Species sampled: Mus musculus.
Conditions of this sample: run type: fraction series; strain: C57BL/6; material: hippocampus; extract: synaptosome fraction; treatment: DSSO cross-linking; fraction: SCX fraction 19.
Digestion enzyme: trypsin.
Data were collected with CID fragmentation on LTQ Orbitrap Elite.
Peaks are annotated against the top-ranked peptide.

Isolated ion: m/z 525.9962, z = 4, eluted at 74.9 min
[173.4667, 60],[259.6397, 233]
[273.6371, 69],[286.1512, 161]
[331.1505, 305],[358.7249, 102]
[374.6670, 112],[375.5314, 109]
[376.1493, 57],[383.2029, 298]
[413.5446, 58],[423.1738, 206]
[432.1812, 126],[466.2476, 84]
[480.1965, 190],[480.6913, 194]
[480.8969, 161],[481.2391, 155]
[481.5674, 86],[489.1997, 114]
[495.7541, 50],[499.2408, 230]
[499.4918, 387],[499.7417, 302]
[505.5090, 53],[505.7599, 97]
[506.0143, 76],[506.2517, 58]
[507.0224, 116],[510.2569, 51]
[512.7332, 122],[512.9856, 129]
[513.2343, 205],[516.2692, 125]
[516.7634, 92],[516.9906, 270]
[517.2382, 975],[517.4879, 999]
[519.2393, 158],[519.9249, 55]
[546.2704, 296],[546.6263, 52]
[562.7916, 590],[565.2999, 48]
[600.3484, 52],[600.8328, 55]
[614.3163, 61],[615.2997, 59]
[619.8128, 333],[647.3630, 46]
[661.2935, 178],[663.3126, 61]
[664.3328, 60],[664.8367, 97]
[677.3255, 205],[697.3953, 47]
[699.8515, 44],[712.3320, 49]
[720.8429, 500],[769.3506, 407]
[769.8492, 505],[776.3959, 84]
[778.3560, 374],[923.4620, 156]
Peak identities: y9^2 = 562.7916, y9^3 = 375.5314, y10^2 = 619.8128, y10^3 = 413.5446, y11^2 = 677.3255, y12^2 = 720.8429, y12^3 = 480.8969, y13^2 = 778.3560, y13^3 = 519.2393, b2 = 286.1512, b3 = 383.2029, b4 = 546.2704, b4^2 = 273.6371, b5 = 661.2935, b5^2 = 331.1505, b6^2 = 374.6670, b7^2 = 432.1812, b8^2 = 489.1997, y12-NH3^2 = 712.3320, y13-H2O^2 = 769.3506, y13-NH3^2 = 769.8492, b7-H2O^2 = 423.1738, b8-H2O^2 = 480.1965, b8-NH3^2 = 480.6913, internal PYD = 376.1493
Potential peptides:
1. REPYDSDNPQHEEMLLK (90%)
Mods: none; Molecular formula: C89H137N25O32S; Precursor error: -1.2 ppm; Intensity explained: 49%; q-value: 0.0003; Protein match: ELMO domain-containing protein 1 (Elmod1, Q3V1U8); Protein's organism: Mus musculus; Stretches of unproven order: R1-E2, P9-K17